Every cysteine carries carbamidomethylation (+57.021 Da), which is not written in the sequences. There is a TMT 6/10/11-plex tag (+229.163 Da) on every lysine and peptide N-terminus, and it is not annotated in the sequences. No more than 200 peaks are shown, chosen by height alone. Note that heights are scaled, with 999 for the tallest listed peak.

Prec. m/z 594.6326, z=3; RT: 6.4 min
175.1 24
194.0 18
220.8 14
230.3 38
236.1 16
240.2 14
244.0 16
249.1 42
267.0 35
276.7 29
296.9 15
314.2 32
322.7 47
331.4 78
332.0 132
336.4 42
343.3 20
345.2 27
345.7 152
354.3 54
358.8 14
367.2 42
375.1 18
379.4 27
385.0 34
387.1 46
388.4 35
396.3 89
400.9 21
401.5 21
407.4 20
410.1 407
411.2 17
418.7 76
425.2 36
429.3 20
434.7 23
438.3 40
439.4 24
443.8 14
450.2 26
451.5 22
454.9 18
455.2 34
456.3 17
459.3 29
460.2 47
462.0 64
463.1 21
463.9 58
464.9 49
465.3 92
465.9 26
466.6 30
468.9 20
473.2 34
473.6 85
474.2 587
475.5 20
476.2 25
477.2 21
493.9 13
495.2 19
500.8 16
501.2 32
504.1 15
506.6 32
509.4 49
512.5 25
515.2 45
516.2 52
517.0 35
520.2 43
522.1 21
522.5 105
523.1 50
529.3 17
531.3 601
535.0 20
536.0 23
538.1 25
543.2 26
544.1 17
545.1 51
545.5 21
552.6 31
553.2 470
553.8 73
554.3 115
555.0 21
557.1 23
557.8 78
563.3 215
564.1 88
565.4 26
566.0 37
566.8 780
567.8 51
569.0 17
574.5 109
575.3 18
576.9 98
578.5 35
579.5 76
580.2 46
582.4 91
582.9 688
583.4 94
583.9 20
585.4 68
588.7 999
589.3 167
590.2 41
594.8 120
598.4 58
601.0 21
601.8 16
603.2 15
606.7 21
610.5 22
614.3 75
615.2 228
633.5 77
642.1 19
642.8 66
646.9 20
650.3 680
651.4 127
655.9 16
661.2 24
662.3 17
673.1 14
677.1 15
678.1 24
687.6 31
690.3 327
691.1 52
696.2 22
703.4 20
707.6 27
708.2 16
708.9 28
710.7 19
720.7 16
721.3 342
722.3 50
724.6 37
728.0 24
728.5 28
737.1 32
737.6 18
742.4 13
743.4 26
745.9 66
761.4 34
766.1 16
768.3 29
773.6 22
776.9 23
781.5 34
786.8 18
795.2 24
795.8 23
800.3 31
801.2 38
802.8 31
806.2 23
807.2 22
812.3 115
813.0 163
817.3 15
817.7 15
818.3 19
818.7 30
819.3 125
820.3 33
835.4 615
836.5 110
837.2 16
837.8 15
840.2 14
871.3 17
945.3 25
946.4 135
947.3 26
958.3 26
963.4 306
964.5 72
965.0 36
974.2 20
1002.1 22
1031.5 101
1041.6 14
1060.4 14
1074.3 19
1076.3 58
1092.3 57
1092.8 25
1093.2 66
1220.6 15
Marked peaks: y1 +R 175.1, y5 563.3, y6 +S 650.3, y7 +A 721.3, y8 +N 835.4, y9 +Q 963.4, y11(2+) +HE 615.2, b1 +H 367.2, b2 +A 438.3, b3 +D 553.2, b4 +H 690.3, b4(2+) 345.7, b5 +E 819.3, b6(2+) +Q 474.2, b7(2+) +N 531.3, b8(2+) +A 566.8, y9-NH3 946.4, b6-H2O(2+) 465.3, b7-H2O(2+) 522.5, b5(2+) or a2 410.1, precursor-H2O(3+) 588.7, y5+i 564.1, y6+i 651.4, b4+i 691.1, y7+i 722.3, b5+i 820.3, y8+i 836.5, y9-NH3+i 947.3, y9+i 964.5
First choice: HADHEQNASTSTVR [0.99]
PTMs: only the fixed ones
Monoisotopic mass: 1780.8655 Da
Precursor error: +5.9 ppm
Matched intensity: 53%
Bonds covered: 10 of 13
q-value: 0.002
Source protein: Citrate synthase (gltA, P0ABH7)
Measured neutral mass: 1780.876 Da
Residues whose order the peaks leave open: T10-V13

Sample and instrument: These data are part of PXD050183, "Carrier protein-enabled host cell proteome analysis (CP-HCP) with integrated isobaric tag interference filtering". Biological source: Escherichia coli. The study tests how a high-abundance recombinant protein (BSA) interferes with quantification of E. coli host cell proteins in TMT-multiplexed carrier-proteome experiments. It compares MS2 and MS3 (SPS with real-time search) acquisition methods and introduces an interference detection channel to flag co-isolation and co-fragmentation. DH5-alpha E. coli grown in LB, lysed, trypsin-digested, TMT-labelled and multiplexed with varying carrier proteome and BSA; analysed on Orbitrap Fusion by data-dependent MS2 or SPS-MS3 with real-time search. Experimental condition: strain: DH5-alpha; material: cell lysate digest; medium: LB broth. The enzyme used for digestion was trypsin. Fragment spectra were generated by CID and measured on Orbitrap Fusion. The fragment scans are low resolution (about ±0.5 m/z).